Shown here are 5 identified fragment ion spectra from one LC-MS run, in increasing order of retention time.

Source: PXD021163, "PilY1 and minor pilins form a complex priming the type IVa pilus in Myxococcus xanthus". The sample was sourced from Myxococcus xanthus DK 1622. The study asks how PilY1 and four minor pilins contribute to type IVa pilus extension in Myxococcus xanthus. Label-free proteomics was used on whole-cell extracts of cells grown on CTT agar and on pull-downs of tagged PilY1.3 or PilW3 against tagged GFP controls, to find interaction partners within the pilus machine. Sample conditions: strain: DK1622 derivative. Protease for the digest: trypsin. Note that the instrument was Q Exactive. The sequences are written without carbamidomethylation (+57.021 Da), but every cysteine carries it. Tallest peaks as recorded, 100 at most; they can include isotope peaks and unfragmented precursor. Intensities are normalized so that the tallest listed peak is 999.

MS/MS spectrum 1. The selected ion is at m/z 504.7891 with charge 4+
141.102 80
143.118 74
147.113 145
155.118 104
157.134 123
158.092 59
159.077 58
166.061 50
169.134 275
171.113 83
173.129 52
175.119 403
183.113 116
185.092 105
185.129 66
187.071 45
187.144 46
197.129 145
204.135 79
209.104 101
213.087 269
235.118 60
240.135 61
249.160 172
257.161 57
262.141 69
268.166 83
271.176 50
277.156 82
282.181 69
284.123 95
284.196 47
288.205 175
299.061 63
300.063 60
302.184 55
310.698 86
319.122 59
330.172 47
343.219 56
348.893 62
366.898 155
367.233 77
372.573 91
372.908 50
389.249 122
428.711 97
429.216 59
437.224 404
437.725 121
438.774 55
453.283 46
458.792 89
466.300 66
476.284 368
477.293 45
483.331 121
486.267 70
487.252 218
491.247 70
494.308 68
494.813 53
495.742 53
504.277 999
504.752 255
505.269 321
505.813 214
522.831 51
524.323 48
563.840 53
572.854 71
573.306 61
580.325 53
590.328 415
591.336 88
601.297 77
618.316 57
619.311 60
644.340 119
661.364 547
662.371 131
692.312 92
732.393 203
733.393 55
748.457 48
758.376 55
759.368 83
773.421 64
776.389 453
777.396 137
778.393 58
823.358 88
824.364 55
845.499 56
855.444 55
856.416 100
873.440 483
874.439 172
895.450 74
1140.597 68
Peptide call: KAVLAHAGKPVAPDANSTLR (confidence 99%)
Calculated monoisotopic mass: 2015.1276 Da
Assigned peaks: 175.119: y1+, 288.205: y2+, 389.249: y3+, 476.284: y4+, 590.328: y5+, 661.364: y6+, 776.389: y7+, 873.440: y8+, 437.224: y8++, 1140.597: y11+, 573.306: y17+++, 483.331: b5+, 310.698: b6++, 748.457: b8+, 438.774: b9++, 158.092: y1-NH3+, 271.176: y2-NH3+, 644.340: y6-NH3+, 758.376: y7-H2O+, 759.368: y7-NH3+, 855.444: y8-H2O+, 856.416: y8-NH3+, 428.711: y8-NH3++, 183.113: b2-NH3+, 282.181: b3-NH3+, 141.102: b3-H2O++, 466.300: b5-NH3+, 302.184: b6-NH3++, 563.840: b12-NH3++, 143.118: int AV-CO, 157.134: int LA-CO, 159.077: int DA-CO, 169.134: int PV-CO, 171.113: int AV, 185.092: int PD-CO, 185.129: int LA, 187.071: int DA, 197.129: int PV, 209.104: int AH, 213.087: int PD, 257.161: int AGK, 268.166: int PVA, 284.123: int APD, 284.196: int AVL, 429.216: y8-NH3++ isotope, 437.725: y8++ isotope, 591.336: y5+ isotope, 662.371: y6+ isotope, 777.396: y7+ isotope, 778.393: y7+ 2nd isotope, 874.439: y8+ isotope

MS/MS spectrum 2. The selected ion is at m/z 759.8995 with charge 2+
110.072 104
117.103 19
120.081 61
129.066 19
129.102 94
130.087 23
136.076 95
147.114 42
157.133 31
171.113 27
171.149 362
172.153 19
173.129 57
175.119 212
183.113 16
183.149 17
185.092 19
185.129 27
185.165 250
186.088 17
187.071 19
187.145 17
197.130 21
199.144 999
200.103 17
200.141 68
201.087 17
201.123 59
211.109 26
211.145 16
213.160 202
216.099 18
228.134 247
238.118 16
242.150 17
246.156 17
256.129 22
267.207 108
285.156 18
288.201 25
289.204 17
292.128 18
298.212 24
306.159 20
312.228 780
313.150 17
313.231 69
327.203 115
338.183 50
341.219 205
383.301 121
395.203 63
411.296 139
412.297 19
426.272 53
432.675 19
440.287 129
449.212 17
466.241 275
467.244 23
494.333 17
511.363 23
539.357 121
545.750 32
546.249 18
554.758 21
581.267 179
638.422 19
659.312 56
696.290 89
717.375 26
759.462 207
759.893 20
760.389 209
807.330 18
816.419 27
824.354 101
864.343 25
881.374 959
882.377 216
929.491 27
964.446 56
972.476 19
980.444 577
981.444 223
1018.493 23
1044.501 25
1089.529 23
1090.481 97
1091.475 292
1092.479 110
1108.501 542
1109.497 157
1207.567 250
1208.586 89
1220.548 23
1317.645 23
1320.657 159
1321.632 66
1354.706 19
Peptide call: VVLVQVGQDDAGYR (confidence 99%)
Calculated monoisotopic mass: 1517.7838 Da
Assigned peaks: 175.119: y1+, 338.183: y2+, 395.203: y3+, 466.241: y4+, 581.267: y5+, 696.290: y6+, 824.354: y7+, 881.374: y8+, 980.444: y9+, 1108.501: y10+, 554.758: y10++, 1207.567: y11+, 1320.657: y12+, 199.144: b2+, 312.228: b3+, 411.296: b4+, 539.357: b5+, 638.422: b6+, 449.212: y4-NH3+, 807.330: y7-NH3+, 864.343: y8-NH3+, 432.675: y8-NH3++, 1090.481: y10-H2O+, 1091.475: y10-NH3+, 545.750: y10-H2O++, 171.149: a2+, 383.301: a4+, 511.363: a5+, 129.066: int AG, 185.165: int VL-CO, 186.088: int GQ, 187.071: int DA, 200.141: int VQ-CO, 213.160: int VL, 228.134: int VQ, 285.156: int QVG, 292.128: int AGY, 327.203: int VQV, 341.219: int LVQ, 440.287: int VLVQ, 136.076: Y immonium, 172.153: a2+ isotope, 313.231: b3+ isotope, 412.297: b4+ isotope, 467.244: y4+ isotope, 546.249: y10-H2O++ isotope, 882.377: y8+ isotope, 981.444: y9+ isotope, 1092.479: y10-NH3+ isotope, 1109.497: y10+ isotope

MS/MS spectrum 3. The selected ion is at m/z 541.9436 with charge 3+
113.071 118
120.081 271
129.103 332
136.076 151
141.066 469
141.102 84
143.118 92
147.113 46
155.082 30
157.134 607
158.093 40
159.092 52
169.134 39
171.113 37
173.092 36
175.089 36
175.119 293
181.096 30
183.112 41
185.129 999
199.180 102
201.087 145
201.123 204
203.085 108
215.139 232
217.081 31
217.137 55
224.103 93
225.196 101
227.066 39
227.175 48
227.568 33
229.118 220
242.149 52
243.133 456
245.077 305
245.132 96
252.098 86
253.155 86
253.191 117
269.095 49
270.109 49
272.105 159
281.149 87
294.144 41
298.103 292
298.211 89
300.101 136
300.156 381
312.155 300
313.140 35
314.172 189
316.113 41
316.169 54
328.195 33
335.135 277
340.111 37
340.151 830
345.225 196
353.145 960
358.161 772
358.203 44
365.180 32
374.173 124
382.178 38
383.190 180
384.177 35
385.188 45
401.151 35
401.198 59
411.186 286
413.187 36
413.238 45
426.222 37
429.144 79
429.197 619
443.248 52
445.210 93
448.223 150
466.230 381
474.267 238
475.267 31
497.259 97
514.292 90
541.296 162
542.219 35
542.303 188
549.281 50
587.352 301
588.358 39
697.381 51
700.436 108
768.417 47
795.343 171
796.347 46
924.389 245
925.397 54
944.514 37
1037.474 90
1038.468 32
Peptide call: RYQTMDELLEGLR (confidence 90%)
Calculated monoisotopic mass: 1622.8086 Da
Assigned peaks: 175.119: y1+, 345.225: y3+, 474.267: y4+, 587.352: y5+, 700.436: y6+, 944.514: y8+, 549.281: b4+, 795.343: b6+, 924.389: b7+, 1037.474: b8+, 158.093: y1-NH3+, 328.195: y3-NH3+, 136.076: Y immonium, 475.267: y4+ isotope, 588.358: y5+ isotope, 796.347: b6+ isotope, 925.397: b7+ isotope

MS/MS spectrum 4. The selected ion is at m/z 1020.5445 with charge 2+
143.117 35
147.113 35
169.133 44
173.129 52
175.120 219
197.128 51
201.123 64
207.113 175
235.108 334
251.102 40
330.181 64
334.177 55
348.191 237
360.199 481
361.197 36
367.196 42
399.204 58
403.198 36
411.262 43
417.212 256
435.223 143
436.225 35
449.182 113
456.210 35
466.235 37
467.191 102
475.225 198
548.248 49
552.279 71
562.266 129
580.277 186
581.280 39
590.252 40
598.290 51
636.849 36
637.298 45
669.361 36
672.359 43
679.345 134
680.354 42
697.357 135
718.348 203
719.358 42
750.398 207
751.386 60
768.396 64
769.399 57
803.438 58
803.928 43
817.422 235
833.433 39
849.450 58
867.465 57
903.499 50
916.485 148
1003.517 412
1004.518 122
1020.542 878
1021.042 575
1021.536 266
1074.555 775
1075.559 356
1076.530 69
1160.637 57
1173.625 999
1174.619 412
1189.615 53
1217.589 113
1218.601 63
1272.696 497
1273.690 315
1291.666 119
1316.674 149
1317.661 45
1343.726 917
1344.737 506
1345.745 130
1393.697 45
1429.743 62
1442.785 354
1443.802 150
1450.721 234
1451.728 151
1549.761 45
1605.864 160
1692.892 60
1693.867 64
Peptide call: SFLSYVAVVASVVKDDQGR (confidence 99%)
Calculated monoisotopic mass: 2039.0688 Da
Assigned peaks: 175.120: y1+, 360.199: y3+, 475.225: y4+, 590.252: y5+, 718.348: y6+, 817.422: y7+, 916.485: y8+, 1003.517: y9+, 1074.555: y10+, 1173.625: y11+, 1272.696: y12+, 636.849: y12++, 1343.726: y13+, 672.359: y13++, 1442.785: y14+, 1605.864: y15+, 803.438: y15++, 1692.892: y16+, 903.499: y17++, 235.108: b2+, 348.191: b3+, 435.223: b4+, 598.290: b5+, 697.357: b6+, 768.396: b7+, 867.465: b8+, 330.181: b3-H2O+, 417.212: b4-H2O+, 580.277: b5-H2O+, 679.345: b6-H2O+, 849.450: b8-H2O+, 207.113: a2+, 669.361: a6+, 1020.542: prec++, 173.129: int LS-CO, 201.123: int LS, 251.102: int SY, 334.177: int YVA, 436.225: b4+ isotope, 581.280: b5-H2O+ isotope, 680.354: b6-H2O+ isotope, 769.399: b7+ isotope, 1004.518: y9+ isotope, 1021.042: prec++ isotope, 1021.536: prec++ 2nd isotope, 1075.559: y10+ isotope, 1174.619: y11+ isotope, 1273.690: y12+ isotope, 1344.737: y13+ isotope, 1345.745: y13+ 2nd isotope

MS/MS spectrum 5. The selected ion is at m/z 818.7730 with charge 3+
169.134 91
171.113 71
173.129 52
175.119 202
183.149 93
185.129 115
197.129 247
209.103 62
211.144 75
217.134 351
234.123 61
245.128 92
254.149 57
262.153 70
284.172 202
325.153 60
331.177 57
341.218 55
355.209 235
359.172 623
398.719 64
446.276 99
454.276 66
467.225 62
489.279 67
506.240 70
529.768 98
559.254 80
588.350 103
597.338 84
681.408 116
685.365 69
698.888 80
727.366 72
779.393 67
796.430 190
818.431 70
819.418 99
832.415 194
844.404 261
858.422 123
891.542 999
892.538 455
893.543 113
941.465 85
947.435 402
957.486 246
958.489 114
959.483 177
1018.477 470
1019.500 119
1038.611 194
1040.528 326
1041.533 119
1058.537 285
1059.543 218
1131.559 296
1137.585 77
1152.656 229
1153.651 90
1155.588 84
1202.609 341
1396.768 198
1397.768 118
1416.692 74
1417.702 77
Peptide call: VPVGPCSFITPFNFPLNLVAHK (confidence 99%)
Calculated monoisotopic mass: 2453.2930 Da
Assigned peaks: 284.172: y2+, 355.209: y3+, 454.276: y4+, 681.408: y6+, 891.542: y8+, 446.276: y8++, 1038.611: y9+, 1152.656: y10+, 1396.768: y12+, 698.888: y12++, 197.129: b2+, 844.404: b8+, 957.486: b9+, 1058.537: b10+, 1155.588: b11+, 1416.692: b13+, 1040.528: b10-H2O+, 1137.585: b11-H2O+, 169.134: a2+, 171.113: int VA, 183.149: int PL-CO, 209.103: int AH, 211.144: int PL, 217.134: int PF-CO, 245.128: int PF, 254.149: int PVG, 341.218: int LNL, 359.172: int PFN, 506.240: int PFNF, 892.538: y8+ isotope, 893.543: y8+ 2nd isotope, 958.489: b9+ isotope, 1041.533: b10-H2O+ isotope, 1059.543: b10+ isotope, 1153.651: y10+ isotope, 1397.768: y12+ isotope, 1417.702: b13+ isotope